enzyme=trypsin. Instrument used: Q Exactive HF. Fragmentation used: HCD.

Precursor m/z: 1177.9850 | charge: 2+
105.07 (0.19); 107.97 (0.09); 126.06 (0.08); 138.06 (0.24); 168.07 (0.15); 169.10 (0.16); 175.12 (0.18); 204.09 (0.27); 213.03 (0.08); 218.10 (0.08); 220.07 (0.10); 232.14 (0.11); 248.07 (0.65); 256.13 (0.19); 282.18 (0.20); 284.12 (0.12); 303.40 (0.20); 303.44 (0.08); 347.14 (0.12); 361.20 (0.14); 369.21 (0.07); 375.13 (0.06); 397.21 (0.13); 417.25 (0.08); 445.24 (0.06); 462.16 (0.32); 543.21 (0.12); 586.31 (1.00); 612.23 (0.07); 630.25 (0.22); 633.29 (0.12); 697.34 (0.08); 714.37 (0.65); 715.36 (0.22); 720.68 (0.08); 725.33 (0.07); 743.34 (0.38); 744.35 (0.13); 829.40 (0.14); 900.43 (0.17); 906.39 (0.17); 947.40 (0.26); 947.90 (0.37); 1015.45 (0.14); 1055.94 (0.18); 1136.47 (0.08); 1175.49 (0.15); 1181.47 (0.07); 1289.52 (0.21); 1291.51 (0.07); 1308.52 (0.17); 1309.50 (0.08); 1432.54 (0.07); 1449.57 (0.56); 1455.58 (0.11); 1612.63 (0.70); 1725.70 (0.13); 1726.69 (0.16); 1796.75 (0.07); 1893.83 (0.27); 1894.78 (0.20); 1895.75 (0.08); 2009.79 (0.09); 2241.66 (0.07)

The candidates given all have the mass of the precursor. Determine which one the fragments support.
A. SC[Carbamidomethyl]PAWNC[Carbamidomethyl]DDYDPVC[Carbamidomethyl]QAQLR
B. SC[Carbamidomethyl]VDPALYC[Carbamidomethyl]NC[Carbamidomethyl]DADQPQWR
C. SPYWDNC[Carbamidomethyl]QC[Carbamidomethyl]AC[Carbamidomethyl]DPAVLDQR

B fits best. Ion matches (b and y): 2 for A, 21 for B and 1 for C.

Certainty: firm, 99%
Peak assignments: y4 = 586.31 | y12 = 1612.63 | y5 = 714.37 | b2 = 248.07 | y11 = 1449.57 | b7 = 743.34 | y15++ isotope = 947.90 | b4 = 462.16 | y15 = 1893.83 | y15++ = 947.40 | b6 = 630.25 | y10 = 1289.52 | int. PAL = 282.18 | y1 = 175.12 | y7 = 900.43 | b8 = 906.39 | y13 isotope = 1726.69 | int. PA = 169.10 | y9 = 1175.49 | y6 = 829.40 | y8 = 1015.45 | y2 = 361.20 | y13 = 1725.70 | int. DPAL = 397.21 | b3 = 347.14 | int. DPA = 284.12 | a2 = 220.07 | y5-NH3 = 697.34 | y14 = 1796.75 | b7-H2O = 725.33 | y11-NH3 = 1432.54 | int. PALY = 445.24 | int. C[Carbamidomethyl]VD = 375.13